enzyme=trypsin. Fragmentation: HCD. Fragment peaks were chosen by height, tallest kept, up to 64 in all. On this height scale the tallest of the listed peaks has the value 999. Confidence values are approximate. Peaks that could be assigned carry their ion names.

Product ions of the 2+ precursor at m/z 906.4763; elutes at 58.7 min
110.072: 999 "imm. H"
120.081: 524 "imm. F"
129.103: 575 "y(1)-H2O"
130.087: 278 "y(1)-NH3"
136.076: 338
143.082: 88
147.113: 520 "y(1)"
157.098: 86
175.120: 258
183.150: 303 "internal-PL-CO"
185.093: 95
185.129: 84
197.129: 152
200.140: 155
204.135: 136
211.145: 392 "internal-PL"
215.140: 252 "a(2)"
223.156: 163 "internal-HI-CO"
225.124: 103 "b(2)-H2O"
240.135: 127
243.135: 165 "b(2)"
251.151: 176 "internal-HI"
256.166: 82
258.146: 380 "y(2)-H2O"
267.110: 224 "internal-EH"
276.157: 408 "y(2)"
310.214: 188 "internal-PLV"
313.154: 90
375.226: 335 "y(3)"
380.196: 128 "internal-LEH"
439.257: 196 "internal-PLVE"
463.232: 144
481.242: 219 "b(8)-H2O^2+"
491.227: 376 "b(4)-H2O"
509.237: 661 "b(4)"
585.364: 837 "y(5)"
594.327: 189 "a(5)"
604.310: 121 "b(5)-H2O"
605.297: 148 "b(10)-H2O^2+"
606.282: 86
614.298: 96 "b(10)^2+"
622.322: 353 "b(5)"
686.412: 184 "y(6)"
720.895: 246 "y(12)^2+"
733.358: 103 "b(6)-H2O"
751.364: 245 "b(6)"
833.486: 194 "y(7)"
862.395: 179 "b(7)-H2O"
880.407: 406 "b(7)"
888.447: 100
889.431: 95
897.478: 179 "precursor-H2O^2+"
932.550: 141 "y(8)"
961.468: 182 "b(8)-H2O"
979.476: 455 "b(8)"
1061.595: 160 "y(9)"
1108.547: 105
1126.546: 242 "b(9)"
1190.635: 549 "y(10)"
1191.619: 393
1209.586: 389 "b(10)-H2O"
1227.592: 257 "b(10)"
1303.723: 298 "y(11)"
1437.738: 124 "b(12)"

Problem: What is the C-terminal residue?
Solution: Residue: lysine (K).

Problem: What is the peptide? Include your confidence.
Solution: ELEHIEEVFTPLVEK
Chance of being right: 0.99
Lower-ranked matches: n/a